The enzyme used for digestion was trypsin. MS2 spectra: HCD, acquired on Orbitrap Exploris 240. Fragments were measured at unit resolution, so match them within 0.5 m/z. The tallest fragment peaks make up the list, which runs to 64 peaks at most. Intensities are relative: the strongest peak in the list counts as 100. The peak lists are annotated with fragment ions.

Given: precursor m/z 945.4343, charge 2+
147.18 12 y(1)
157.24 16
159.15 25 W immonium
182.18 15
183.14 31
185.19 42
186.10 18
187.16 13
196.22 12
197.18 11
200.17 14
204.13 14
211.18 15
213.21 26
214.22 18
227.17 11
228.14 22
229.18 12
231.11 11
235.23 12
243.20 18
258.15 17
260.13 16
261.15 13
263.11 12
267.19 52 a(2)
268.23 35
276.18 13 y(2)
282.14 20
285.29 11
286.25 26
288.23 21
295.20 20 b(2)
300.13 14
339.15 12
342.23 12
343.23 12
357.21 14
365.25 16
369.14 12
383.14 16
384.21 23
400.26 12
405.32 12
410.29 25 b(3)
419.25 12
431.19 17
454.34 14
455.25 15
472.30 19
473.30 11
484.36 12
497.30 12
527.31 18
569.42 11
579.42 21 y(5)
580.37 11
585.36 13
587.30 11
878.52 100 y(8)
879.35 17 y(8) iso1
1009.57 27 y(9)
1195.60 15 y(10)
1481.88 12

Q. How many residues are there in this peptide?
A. A total of 16 residues.

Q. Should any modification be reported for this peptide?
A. None.

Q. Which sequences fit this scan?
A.
1. FFDPSTWMPTTTTTEK [firm]

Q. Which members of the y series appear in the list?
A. y1, y2, y5, y8, y9 and y10.

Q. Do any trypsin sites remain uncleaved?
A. No site was missed.

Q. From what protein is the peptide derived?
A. Secapin-3 (H9KB88), residues 61 to 76.

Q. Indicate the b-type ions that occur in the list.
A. b2 and b3.